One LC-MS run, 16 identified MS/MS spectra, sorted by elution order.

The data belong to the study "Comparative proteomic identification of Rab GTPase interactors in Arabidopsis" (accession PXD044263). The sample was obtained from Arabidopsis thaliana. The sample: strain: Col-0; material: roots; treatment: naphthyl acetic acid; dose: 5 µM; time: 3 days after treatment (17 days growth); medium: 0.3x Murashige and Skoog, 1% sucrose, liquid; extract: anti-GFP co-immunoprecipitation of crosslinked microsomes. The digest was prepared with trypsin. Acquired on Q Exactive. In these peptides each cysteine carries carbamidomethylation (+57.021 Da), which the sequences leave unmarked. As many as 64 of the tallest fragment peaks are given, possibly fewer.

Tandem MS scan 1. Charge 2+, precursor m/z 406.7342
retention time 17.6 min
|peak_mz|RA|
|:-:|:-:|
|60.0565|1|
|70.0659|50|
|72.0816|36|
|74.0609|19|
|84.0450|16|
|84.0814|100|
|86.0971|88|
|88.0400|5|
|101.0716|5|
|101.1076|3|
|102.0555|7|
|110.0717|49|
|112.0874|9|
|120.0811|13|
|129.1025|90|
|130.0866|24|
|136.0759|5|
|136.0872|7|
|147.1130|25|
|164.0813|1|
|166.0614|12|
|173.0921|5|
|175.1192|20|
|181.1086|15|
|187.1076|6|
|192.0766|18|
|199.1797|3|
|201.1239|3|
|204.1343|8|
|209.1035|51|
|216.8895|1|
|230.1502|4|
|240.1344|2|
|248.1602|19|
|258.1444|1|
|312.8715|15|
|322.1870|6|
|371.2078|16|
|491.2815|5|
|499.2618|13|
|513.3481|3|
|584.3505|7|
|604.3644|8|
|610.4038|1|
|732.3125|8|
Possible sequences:
- AHLGSVTK | 95%
Modifications: none
Elemental formula: C35H61N11O11
Precursor error: -1.7 ppm
Matched intensity: 69%
Cleavages seen: 4 of 7
Interpreted peaks:
mz,ion
72.08,immonium V
74.06,immonium T
84.08,immonium K-NH3
86.10,immonium L/I
101.11,immonium K
110.07,immonium H
129.10,y1-H2O
130.09,y1-NH3
147.11,y1
181.11,a2
187.11,int. SV
201.12,int. VT
209.10,b2
230.15,y2-H2O
240.13,int. LGS-H2O
248.16,y2
258.14,int. LGS
322.19,b3
491.28,y5
604.36,y6

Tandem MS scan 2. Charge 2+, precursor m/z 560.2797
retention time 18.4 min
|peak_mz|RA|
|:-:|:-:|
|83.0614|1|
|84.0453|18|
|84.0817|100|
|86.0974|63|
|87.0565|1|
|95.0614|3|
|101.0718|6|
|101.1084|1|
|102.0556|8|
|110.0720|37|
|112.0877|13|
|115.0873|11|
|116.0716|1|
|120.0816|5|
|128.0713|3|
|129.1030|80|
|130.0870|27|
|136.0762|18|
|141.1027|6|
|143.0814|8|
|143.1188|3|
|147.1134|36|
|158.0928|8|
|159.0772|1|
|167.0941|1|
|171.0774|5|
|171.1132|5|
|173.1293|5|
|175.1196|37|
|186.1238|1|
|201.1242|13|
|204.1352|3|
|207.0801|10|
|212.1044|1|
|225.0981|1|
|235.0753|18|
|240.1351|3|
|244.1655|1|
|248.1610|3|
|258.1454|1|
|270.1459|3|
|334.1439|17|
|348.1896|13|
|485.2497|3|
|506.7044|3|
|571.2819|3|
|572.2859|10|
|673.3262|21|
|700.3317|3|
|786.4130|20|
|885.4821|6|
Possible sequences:
- M[Oxidation]SVLTSHSGGK | 99%
Modifications: oxidation on M1
Elemental formula: C45H78N14O17S
Precursor error: +5.2 ppm
Matched intensity: 71%
Cleavages seen: 8 of 10
Interpreted peaks:
mz,ion
84.08,immonium K-NH3
86.10,immonium L/I
101.11,immonium K
110.07,immonium H
129.10,y1-H2O
130.09,y1-NH3
147.11,y1
171.08,b2-CH4SO
186.12,y2-H2O
204.14,y2
207.08,a2
225.10,int. SH
235.08,b2
270.15,b3-CH4SO
334.14,b3
348.19,y4
485.25,y5
572.29,y6
673.33,y7
786.41,y8
885.48,y9

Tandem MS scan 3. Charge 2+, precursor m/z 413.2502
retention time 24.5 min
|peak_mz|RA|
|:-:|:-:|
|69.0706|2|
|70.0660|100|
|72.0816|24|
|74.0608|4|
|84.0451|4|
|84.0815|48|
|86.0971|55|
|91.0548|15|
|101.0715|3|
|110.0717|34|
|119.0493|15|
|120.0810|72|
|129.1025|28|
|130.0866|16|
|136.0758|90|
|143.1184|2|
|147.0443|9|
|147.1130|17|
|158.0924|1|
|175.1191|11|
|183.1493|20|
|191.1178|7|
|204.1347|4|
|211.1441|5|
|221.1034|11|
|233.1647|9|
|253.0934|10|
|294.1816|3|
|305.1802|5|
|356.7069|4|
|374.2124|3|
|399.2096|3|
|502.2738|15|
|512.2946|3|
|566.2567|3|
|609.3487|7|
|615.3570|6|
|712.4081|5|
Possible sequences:
- IPIQAQR | 99%
Modifications: none
Elemental formula: C36H64N12O10
Precursor error: -1.2 ppm
Matched intensity: 34%
Cleavages seen: 5 of 6
Interpreted peaks:
mz,ion
70.07,immonium P
84.05,immonium Q-NH3
86.10,immonium L/I
101.07,immonium Q
158.09,y1-NH3
175.12,y1
183.15,a2
211.14,b2
356.71,y6²⁺
374.21,y3
502.27,y4
615.36,y5
712.41,y6

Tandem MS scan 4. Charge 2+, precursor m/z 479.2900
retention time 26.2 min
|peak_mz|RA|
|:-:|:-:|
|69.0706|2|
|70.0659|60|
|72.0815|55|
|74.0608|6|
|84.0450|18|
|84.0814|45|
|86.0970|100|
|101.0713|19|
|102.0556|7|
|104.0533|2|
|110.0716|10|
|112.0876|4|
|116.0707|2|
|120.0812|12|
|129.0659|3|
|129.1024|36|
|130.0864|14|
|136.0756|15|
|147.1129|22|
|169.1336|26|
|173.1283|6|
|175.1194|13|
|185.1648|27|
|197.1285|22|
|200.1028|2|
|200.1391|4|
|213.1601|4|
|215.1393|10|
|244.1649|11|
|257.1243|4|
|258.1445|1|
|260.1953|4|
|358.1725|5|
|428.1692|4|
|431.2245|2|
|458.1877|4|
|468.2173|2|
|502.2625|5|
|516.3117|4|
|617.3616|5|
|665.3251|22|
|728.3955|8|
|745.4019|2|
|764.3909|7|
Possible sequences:
- VIQTGAQLK | 99%
Modifications: none
Elemental formula: C42H76N12O13
Precursor error: -0.0 ppm
Matched intensity: 59%
Cleavages seen: 5 of 8
Interpreted peaks:
mz,ion
72.08,immonium V
74.06,immonium T
84.05,immonium Q-NH3
84.08,immonium K-NH3
86.10,immonium L/I
101.07,immonium Q
129.10,y1-H2O
130.09,y1-NH3
147.11,y1
185.16,a2
213.16,b2
257.12,int. GAQ
260.20,y2
358.17,int. QTGA
516.31,y5
617.36,y6
728.40,y7-NH3

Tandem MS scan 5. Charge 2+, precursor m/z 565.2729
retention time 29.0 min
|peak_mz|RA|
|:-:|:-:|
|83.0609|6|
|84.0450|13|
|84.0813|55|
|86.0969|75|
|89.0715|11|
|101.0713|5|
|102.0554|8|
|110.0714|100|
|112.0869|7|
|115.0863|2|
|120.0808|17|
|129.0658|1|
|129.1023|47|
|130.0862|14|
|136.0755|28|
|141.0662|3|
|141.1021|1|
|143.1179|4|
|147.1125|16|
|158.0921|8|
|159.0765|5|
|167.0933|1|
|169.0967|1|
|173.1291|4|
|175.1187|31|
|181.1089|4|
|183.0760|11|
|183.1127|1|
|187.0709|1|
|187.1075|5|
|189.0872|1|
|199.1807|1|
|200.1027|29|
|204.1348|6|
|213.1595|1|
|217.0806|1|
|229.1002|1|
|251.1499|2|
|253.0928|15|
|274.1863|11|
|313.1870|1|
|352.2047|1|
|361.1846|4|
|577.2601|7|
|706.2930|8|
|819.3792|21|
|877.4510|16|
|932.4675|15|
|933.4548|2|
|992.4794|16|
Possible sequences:
- HDGGGGFVEVR | 90%
Modifications: none
Elemental formula: C48H72N16O16
Precursor error: +0.0 ppm
Matched intensity: 38%
Cleavages seen: 4 of 10
Protein: Vacuolar sorting protein 39 (VPS39, Q8L5Y0)
Interpreted peaks:
mz,ion
84.05,immonium E-H2O
102.06,immonium E
110.07,immonium H
112.09,immonium R-NH3
120.08,immonium F
158.09,y1-NH3
175.12,y1
253.09,b2
274.19,y2
361.18,int. GGFV
877.45,y9
992.48,y10

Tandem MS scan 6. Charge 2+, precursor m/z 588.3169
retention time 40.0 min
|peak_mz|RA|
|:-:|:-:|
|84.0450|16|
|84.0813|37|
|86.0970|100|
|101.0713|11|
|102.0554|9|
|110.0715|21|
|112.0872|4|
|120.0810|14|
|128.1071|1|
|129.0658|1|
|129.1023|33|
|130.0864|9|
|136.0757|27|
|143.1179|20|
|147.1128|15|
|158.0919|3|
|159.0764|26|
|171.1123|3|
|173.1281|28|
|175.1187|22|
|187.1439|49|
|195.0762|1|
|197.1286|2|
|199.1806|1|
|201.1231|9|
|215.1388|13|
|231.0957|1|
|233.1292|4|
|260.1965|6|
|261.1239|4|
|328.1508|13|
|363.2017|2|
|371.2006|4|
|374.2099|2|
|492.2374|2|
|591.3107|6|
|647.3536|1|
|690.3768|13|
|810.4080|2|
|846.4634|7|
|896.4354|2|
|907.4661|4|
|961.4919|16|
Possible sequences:
- TLDGVVVESTR | 99%
Modifications: none
Elemental formula: C49H86N14O19
Precursor error: -0.1 ppm
Matched intensity: 47%
Cleavages seen: 7 of 10
Interpreted peaks:
mz,ion
84.05,immonium E-H2O
86.10,immonium L/I
102.06,immonium E
112.09,immonium R-NH3
158.09,y1-NH3
175.12,y1
187.14,a2
197.13,b2-H2O
215.14,b2
363.20,y3
492.24,y4
591.31,y5
690.38,y6
846.46,y8
961.49,y9

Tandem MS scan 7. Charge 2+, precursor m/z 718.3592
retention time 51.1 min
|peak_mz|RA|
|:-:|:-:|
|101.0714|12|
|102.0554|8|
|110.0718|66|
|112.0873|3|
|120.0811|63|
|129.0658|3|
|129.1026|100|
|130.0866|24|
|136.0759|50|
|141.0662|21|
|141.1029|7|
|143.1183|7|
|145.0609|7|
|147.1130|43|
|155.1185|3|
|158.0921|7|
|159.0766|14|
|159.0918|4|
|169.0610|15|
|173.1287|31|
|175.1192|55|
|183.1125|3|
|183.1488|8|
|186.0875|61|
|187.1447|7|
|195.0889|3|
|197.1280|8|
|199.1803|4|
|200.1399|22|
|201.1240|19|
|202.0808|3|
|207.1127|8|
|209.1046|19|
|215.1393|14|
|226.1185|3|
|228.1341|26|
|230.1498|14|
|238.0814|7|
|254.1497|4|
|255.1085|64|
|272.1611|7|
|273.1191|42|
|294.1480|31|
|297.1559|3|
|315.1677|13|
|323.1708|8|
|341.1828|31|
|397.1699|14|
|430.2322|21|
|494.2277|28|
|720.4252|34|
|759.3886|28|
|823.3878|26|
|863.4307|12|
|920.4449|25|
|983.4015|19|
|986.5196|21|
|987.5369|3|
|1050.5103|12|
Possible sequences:
- ANSINLSEIAEM[Oxidation]K | 99%
Modifications: oxidation on M12
Elemental formula: C59H102N16O23S
Precursor error: +1.0 ppm
Matched intensity: 46%
Cleavages seen: 7 of 12
Interpreted peaks:
mz,ion
102.06,immonium E
129.10,y1-H2O
130.09,y1-NH3
147.11,y1
158.09,a2
169.06,b2-NH3
186.09,b2
230.15,y2-CH4SO
255.11,b3-H2O
273.12,b3
294.15,y2
297.16,int. NSI-H2O
315.17,int. NSI
430.23,y4-CH4SO
494.23,y4
759.39,y7-CH4SO
823.39,y7
986.52,y9-CH4SO
1050.51,y9

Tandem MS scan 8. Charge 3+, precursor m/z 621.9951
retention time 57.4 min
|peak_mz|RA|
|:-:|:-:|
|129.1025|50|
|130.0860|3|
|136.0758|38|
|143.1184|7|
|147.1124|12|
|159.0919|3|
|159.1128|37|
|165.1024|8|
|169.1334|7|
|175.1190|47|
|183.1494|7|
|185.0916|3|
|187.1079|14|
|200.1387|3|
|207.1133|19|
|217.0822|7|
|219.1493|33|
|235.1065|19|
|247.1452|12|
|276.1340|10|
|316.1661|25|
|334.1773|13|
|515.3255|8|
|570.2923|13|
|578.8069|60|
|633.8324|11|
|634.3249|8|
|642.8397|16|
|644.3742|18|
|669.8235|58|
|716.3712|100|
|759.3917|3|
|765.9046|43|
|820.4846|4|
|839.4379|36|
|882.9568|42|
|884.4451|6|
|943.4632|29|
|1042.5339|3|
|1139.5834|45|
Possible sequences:
- VSFVFQPSGRDELQVR | 99%
Modifications: none
Elemental formula: C83H130N24O25
Precursor error: -0.2 ppm
Matched intensity: 72%
Cleavages seen: 10 of 15
Interpreted peaks:
mz,ion
159.11,a2
175.12,y1
185.09,int. PS
187.11,b2
207.11,int. SF-CO
219.15,int. FV-CO
235.11,int. SF
247.15,int. FV
276.13,int. FQ
316.17,b3-H2O
334.18,b3
515.33,y4
570.29,y10-NH3²⁺
578.81,y10²⁺
633.83,y11-H2O²⁺
634.32,y11-NH3²⁺
642.84,y11²⁺
644.37,y5
716.37,y12²⁺
759.39,y6
765.90,y13²⁺
839.44,y14²⁺
882.96,y15²⁺
1042.53,y9-NH3
1139.58,y10-NH3

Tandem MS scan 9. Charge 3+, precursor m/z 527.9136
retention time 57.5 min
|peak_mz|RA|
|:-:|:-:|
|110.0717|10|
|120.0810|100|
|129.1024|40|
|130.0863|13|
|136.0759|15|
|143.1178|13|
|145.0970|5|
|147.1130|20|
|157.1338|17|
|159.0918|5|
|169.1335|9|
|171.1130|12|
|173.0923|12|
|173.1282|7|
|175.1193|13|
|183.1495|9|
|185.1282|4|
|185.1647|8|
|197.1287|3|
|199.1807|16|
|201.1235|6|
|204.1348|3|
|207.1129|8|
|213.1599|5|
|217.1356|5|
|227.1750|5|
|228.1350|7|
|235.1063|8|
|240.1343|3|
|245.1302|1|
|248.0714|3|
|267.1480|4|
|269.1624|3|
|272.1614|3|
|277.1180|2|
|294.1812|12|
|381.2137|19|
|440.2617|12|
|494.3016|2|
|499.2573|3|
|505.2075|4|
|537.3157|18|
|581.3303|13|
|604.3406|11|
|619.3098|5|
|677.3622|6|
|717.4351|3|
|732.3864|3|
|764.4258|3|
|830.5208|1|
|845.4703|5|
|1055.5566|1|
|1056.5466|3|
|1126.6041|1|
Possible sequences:
- SCKEFSDFSISFK | 99%
Modifications: only the fixed ones
Elemental formula: C71H104N16O23S
Precursor error: +0.6 ppm
Matched intensity: 43%
Cleavages seen: 7 of 12
Interpreted peaks:
mz,ion
120.08,immonium F
129.10,y1-H2O
130.09,y1-NH3
147.11,y1
248.07,b2
294.18,y2
381.21,y3
494.30,y4
505.21,b4
581.33,y5

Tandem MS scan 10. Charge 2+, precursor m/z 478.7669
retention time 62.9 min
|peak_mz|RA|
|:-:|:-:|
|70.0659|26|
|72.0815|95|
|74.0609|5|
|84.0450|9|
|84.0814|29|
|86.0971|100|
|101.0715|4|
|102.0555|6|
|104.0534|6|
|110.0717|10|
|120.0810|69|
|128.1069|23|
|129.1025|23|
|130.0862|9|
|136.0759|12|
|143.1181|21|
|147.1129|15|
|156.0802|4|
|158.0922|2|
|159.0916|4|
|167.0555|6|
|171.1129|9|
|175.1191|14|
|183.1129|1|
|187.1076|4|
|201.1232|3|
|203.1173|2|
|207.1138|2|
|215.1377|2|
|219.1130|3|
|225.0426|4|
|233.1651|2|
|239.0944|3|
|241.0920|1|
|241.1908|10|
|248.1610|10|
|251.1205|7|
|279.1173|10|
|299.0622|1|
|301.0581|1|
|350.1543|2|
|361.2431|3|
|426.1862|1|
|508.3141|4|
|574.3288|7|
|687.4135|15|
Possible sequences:
- VAFMFLTK | 98%
Modifications: none
Elemental formula: C47H73N9O10S
Precursor error: -0.9 ppm
Matched intensity: 71%
Cleavages seen: 5 of 7
Protein: At5g11730 (At5g11730, Q9LYF7)
Interpreted peaks:
mz,ion
72.08,immonium V
74.06,immonium T
84.08,immonium K-NH3
86.10,immonium L/I
104.05,immonium M
120.08,immonium F
129.10,y1-H2O
130.09,y1-NH3
143.12,a2
147.11,y1
171.11,b2
215.14,int. LT
219.11,int. AF
248.16,y2
251.12,int. FM-CO
279.12,int. FM
350.15,int. AFM
361.24,y3
426.19,int. FMF
508.31,y4

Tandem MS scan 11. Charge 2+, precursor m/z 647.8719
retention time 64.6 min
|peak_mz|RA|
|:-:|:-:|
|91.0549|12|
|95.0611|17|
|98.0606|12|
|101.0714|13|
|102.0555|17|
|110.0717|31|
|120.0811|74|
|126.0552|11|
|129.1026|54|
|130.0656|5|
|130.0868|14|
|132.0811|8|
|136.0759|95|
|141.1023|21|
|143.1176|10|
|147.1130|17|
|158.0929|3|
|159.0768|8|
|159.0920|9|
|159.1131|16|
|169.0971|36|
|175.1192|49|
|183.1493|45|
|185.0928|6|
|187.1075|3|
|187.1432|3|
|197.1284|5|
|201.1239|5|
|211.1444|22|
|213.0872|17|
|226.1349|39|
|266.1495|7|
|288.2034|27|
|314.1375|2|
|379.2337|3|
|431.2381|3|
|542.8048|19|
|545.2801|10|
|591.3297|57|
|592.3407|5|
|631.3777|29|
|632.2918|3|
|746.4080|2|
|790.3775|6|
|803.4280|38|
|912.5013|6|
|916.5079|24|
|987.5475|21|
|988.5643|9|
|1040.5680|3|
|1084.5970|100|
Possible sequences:
- IPPAIGDLTELR | 99%
Modifications: none
Elemental formula: C58H99N15O18
Precursor error: -0.0 ppm
Matched intensity: 49%
Cleavages seen: 9 of 11
Interpreted peaks:
mz,ion
102.06,immonium E
141.10,int. PA-CO
158.09,y1-NH3
169.10,int. PA
175.12,y1
183.15,a2
211.14,b2
266.15,int. PPA
288.20,y2
379.23,b4
542.80,y10²⁺
591.33,y11²⁺
631.38,y5
746.41,y6
803.43,y7
916.51,y8
987.55,y9
1084.60,y10

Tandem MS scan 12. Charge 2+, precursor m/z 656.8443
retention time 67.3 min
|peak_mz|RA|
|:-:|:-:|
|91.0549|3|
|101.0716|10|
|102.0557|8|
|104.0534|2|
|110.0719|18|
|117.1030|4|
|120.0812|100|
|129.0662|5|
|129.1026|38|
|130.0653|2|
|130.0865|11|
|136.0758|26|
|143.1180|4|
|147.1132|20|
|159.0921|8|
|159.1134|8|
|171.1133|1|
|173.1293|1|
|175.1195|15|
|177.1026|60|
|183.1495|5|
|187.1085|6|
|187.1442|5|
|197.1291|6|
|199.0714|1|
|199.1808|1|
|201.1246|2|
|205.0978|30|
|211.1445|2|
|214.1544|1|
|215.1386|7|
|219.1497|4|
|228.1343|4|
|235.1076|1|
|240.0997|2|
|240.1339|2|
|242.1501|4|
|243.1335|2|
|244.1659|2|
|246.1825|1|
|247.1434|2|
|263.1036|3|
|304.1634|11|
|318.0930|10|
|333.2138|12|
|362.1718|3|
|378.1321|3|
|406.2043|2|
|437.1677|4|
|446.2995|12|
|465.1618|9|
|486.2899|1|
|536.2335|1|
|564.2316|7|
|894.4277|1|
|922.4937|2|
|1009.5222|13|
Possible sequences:
- GFVSDDFVLSVK | 99%
Modifications: none
Elemental formula: C61H93N13O19
Precursor error: +2.3 ppm
Matched intensity: 68%
Cleavages seen: 7 of 11
Interpreted peaks:
mz,ion
120.08,immonium F
129.10,y1-H2O
130.09,y1-NH3
147.11,y1
159.11,int. VS-CO
173.13,int. LS-CO
177.10,a2
187.11,int. VS
201.12,int. LS
205.10,b2
219.15,int. FV-CO
235.11,int. DF-CO
246.18,y2
247.14,int. FV
263.10,int. DF
304.16,b3
318.09,int. SDD
333.21,y3
362.17,int. DFV
378.13,int. DDF
446.30,y4
465.16,int. SDDF
922.49,y8
1009.52,y9

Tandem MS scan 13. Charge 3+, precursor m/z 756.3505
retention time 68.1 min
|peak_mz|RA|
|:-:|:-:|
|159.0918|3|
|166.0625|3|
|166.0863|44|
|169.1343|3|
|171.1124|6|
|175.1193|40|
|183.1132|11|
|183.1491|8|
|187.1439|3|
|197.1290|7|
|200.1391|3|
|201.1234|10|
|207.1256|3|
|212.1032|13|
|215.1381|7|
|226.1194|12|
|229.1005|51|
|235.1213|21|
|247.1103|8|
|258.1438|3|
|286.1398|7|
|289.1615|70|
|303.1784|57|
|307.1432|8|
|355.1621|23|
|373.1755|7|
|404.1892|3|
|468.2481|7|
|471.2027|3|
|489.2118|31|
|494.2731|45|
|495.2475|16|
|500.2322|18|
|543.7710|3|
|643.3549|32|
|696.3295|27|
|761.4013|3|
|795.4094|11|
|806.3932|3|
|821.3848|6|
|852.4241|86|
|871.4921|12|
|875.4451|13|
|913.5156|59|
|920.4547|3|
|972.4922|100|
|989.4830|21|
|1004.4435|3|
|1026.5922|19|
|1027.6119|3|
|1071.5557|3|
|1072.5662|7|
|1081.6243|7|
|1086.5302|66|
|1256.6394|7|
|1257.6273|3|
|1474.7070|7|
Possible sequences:
- VM[Oxidation]FDFHSMGLPHGVSDAFTR | 99%
Modifications: oxidation on M2
Elemental formula: C101H147N27O29S2
Precursor error: -0.1 ppm
Matched intensity: 39%
Cleavages seen: 11 of 19
Interpreted peaks:
mz,ion
175.12,y1
183.11,b2-CH4SO
229.10,b2-H2O
247.11,b2
373.18,int. VSDA
494.27,y4
495.25,y9²⁺
543.77,y10²⁺
696.33,y6
795.41,y7
806.39,y15²⁺
852.42,y8
989.48,y9
1086.53,y10
1256.64,y12
1474.71,y14

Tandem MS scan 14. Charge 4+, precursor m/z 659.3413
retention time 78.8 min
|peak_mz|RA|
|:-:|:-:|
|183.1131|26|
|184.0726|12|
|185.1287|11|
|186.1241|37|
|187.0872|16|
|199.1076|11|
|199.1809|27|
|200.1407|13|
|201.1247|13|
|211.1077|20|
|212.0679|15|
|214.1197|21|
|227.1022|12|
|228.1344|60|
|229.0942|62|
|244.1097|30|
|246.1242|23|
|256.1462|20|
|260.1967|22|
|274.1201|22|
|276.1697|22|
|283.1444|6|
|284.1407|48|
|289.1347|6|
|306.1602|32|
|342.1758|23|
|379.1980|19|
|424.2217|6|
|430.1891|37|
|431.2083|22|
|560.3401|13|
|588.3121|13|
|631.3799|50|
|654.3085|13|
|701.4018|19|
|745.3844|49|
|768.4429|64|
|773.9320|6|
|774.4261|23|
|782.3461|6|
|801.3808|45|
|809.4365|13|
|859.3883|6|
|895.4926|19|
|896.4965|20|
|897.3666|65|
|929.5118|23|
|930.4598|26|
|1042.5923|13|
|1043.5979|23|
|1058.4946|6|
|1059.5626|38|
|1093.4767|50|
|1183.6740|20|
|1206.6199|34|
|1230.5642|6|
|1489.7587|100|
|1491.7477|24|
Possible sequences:
- INNVGWWFKPWFYQHAQTALK | 99%
Modifications: none
Elemental formula: C130H176N32O28
Precursor error: +1.1 ppm
Matched intensity: 40%
Cleavages seen: 11 of 20
Protein: Delta(24)-sterol reductase (DIM, Q39085)
Interpreted peaks:
mz,ion
200.14,a2
211.11,b2-NH3
228.13,b2
260.20,y2
342.18,b3
424.22,b4-NH3
430.19,int. GWW
431.21,int. PWF
560.34,y5
631.38,y6
745.38,y12²⁺
768.44,y7
809.44,y13²⁺
859.39,int. PWFYQH
896.50,y8
1059.56,y9
1206.62,y10
1489.76,y12

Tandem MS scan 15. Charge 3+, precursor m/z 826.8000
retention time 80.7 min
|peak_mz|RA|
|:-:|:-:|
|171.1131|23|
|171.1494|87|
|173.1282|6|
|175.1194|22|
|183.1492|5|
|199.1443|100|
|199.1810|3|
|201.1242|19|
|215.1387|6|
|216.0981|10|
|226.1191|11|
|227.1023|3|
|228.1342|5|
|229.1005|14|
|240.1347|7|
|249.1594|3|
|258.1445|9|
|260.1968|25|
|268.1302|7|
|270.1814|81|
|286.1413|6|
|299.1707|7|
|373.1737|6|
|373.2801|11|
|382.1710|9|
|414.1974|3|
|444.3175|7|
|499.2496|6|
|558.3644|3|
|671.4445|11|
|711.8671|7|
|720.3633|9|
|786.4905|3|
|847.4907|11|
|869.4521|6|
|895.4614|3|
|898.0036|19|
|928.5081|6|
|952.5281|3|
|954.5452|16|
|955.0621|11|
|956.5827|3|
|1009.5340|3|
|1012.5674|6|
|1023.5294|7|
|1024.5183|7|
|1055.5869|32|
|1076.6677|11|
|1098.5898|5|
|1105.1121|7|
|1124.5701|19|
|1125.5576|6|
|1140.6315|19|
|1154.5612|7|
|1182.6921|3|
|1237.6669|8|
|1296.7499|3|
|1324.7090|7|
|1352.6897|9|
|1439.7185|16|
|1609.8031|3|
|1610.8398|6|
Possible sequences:
- VVAVSDITGAIRNPEGIDINALIK | 99%
Modifications: none
Elemental formula: C109H188N30O35
Precursor error: -2.9 ppm
Matched intensity: 66%
Cleavages seen: 14 of 23
Interpreted peaks:
mz,ion
171.11,int. VA
171.15,a2
199.14,b2
215.14,int. IT
227.10,int. PE
228.13,int. IN
240.13,int. AVS-H2O
258.14,int. AVS
260.20,y2
270.18,b3
286.14,int. GID
299.17,int. INA
373.17,int. AVSD
373.28,y3
414.20,int. DINA
444.32,y4
558.36,y5
671.44,y6
847.49,y16²⁺
895.46,b18-H2O²⁺
898.00,y17²⁺
952.53,b19-NH3²⁺
954.55,y18²⁺
956.58,y9
1009.53,b20-NH3²⁺
1055.59,y20²⁺
1105.11,y21²⁺
1140.63,y22²⁺
1182.69,b12
1296.75,b13

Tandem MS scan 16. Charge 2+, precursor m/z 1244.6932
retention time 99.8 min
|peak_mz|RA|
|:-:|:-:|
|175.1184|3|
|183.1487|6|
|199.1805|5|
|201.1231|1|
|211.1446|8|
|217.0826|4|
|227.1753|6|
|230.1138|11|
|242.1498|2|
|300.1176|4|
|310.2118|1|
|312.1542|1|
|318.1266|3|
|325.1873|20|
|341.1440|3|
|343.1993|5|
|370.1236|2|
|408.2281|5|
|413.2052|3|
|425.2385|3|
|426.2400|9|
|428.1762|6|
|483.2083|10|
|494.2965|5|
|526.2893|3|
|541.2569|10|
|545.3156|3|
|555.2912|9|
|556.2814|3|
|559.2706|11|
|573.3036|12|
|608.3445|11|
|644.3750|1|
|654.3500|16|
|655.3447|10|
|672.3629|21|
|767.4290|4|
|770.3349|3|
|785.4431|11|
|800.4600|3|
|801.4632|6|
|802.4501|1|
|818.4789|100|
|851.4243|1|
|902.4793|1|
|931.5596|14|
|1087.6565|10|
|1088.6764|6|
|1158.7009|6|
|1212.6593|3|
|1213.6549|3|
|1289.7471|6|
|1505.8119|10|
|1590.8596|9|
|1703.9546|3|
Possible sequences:
- LLSETQLLSDVMAGVIPLNTFVK | 99%
Modifications: none
Elemental formula: C113H190N26O34S
Precursor error: +2.4 ppm
Matched intensity: 73%
Cleavages seen: 11 of 22
Interpreted peaks:
mz,ion
183.15,int. IP-CO
199.18,a2
201.12,int. LS
211.14,int. IP
217.08,int. SE
227.18,b2
230.11,int. TQ
242.15,int. QL
310.21,int. VIP
325.19,int. PLN
343.20,int. TQL
425.24,b4-H2O
426.24,int. PLNT
494.30,y4
526.29,b5-H2O
573.30,int. PLNTF
608.34,y5
654.35,b6-H2O
672.36,b6
767.43,b7-H2O
785.44,b7
800.46,y7-H2O
801.46,y7-NH3
818.48,y7
931.56,y8
1087.66,y10
1158.70,y11
1289.75,y12
1590.86,y15
1703.95,y16